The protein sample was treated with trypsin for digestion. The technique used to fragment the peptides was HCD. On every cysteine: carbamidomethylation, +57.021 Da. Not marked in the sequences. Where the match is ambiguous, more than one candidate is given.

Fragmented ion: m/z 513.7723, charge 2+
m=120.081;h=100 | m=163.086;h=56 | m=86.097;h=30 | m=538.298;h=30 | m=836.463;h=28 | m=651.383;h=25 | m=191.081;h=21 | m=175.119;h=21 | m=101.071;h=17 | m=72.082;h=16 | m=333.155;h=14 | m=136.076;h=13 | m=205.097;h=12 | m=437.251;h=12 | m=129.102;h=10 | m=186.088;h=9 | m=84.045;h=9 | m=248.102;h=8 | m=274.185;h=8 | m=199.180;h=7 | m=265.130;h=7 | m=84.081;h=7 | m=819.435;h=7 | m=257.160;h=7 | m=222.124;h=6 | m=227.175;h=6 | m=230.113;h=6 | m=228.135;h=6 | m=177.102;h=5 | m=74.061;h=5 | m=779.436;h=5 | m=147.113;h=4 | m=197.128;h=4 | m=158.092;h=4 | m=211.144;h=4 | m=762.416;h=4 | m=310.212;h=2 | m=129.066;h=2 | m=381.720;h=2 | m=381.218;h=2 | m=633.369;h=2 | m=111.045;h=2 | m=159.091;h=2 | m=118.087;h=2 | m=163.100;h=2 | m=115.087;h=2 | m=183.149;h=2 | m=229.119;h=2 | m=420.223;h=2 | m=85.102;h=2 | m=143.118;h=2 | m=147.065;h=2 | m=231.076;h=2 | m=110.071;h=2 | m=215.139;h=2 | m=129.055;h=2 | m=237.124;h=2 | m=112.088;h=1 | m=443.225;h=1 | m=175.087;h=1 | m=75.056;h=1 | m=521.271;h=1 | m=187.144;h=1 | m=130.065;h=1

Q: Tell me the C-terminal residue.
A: Arginine [R].

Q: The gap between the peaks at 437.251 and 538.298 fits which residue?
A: Gap: 101.047 | Match: threonine (T) | Residue mass: 101.048

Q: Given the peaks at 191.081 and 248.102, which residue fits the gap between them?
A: Measured gap 57.021 versus residue mass 57.021: a match to glycine (G).

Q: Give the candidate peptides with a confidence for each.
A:
* [Carbamyl]-FGQLTYVR (99%)

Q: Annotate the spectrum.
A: 175.12 y1, 274.19 y2, 437.25 y3, 538.30 y4, 651.38 y5, 779.44 y6, 836.46 y7, 191.08 b1, 248.10 b2, 158.09 y1-17, 257.16 y2-17, 420.22 y3-17, 521.27 y4-17, 633.37 y5-18, 762.42 y6-17, 381.22 y6-18^2, 819.44 y7-17, 163.09 a1, 186.09 int. GQ, 187.14 int. LT-28, 197.13 int. LT-18, 215.14 int. LT, 72.08 immonium V, 74.06 immonium T, 84.05 immonium Q-17, 86.10 immonium L/I, 101.07 immonium Q, 112.09 immonium R-17, 120.08 immonium F, 136.08 immonium Y